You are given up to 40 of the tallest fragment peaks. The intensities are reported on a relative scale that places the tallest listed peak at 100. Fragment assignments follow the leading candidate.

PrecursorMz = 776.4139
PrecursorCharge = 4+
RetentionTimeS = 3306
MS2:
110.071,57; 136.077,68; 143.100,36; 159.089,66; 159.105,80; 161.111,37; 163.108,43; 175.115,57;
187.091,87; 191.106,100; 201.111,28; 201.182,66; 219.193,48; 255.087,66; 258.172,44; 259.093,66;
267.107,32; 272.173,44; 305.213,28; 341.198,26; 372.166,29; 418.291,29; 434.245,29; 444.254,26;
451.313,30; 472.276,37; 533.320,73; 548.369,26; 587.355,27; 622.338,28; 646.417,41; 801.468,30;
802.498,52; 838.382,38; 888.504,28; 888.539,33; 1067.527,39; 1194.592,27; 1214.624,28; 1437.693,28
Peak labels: [(533.320, "b2+"), (136.077, "immonium Y"), (159.089, "immonium W"), (110.071, "immonium H"), (802.498, "b5+"), (646.417, "b3+"), (838.382, "y6+"), (305.213, "tag ion"), (1437.693, "y13+")]
Leading candidate: [+304.2054]-EVIVGWYSTGLGVTGGSALIHEFYSR - 0.60

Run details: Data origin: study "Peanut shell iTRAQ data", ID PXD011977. This sample is of Arachis hypogaea origin. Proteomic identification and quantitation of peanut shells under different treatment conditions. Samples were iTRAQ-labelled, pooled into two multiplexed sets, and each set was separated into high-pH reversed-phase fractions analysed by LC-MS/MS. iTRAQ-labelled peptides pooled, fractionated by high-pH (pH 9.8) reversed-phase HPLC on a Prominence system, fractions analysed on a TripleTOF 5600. The sample: run type: fraction series; material: shell; extract: high-pH reversed-phase peptide fraction; itraq channels: mixed treatment conditions. Digestion of the proteins employed trypsin. Measurements were performed with TripleTOF 5600 as the instrument.